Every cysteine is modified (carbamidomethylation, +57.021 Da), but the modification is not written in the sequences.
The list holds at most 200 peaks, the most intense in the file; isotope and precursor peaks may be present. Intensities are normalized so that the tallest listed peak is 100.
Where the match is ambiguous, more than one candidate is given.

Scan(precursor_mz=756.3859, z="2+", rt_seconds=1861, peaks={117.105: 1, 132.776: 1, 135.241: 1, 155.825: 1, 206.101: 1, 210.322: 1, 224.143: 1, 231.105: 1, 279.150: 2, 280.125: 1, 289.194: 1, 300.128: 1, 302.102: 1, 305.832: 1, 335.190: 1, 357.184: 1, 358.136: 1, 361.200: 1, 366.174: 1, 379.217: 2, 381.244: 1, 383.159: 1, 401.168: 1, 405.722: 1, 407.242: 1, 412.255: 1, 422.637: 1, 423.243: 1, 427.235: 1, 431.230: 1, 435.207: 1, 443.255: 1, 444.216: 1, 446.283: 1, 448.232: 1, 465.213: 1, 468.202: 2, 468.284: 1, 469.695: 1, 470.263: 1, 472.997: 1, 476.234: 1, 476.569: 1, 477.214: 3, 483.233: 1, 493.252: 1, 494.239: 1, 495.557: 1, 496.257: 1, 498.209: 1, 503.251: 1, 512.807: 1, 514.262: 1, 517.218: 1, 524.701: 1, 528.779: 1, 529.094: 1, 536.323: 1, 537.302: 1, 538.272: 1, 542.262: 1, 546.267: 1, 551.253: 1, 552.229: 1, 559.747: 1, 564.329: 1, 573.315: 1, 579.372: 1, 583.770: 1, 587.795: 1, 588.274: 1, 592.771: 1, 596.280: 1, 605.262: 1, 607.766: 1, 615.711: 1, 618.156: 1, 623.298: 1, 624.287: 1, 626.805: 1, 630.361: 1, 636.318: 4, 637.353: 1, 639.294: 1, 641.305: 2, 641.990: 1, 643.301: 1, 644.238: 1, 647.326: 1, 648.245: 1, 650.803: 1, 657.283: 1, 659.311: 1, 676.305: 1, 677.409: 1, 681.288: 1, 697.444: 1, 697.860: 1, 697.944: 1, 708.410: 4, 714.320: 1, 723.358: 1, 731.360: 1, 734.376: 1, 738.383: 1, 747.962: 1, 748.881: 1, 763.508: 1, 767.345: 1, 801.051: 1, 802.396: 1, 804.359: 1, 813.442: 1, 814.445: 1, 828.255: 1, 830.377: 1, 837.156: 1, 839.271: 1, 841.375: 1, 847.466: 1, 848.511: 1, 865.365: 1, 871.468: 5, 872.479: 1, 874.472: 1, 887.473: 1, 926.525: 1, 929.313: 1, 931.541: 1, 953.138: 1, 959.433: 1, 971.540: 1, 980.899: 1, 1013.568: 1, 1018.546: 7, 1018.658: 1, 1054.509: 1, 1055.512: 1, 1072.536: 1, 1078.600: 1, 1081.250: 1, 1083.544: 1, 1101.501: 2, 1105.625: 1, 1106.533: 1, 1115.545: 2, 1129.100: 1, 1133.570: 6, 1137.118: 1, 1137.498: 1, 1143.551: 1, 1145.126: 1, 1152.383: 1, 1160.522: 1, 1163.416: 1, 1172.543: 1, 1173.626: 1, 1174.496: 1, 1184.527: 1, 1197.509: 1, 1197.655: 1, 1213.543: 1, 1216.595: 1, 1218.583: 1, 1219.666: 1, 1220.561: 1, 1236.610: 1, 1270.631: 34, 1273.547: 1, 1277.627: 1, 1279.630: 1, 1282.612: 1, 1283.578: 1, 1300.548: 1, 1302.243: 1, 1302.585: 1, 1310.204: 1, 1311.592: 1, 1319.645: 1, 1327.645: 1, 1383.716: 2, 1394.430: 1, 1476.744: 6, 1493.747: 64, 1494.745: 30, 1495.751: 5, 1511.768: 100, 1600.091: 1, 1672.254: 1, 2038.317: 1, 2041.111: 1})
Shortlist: {"QLHDFYATIFTR": "99%"}
Molecular formula: C71H102N18O19 | Monoisotopic mass: 1510.7569 Da | Mass error: +0.3 ppm | Bond coverage: 9 of 11 | Precursor neutral mass: 1510.757 Da | Residues whose order the peaks leave open: A7-T8, T11-R12
Marked peaks: 423.243 is y3 +FTR | 536.323 is y4 +I | 708.410 is y6 +AT | 871.468 is y7 +Y | 1018.546 is y8 +F | 1133.570 is y9 +D | 1270.631 is y10 +H | 1383.716 is y11 +L | 494.239 is b4 | 641.305 is b5 +F | 1236.610 is b10 | 427.235 is y7-H2O 2+ | 224.143 is b2-H2O | 361.200 is b3-H2O | 476.234 is b4-H2O | 477.214 is b4-NH3 | 623.298 is b5-H2O | 624.287 is b5-NH3 | 959.433 is b8-NH3 | 1319.645 is b11-H2O | 1511.768 is precursor | 872.479 is y7 13C

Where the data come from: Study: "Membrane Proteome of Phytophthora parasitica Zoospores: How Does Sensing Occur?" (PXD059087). Sample organism: Phytophthora nicotianae. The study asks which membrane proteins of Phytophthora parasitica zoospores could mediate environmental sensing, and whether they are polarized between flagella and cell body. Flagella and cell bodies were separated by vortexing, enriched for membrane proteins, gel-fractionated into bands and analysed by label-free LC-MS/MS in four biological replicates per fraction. Sample details: material: zoospore flagella membrane fraction; time: zoospore stage; medium: V8 liquid medium, then 2% water agar for 7 days, zoospores released in water; extract: membrane-enriched (Mem-PER), SDS-PAGE gel band in-gel tryptic digest. The proteins underwent trypsin digestion. Spectrometer: timsTOF Pro.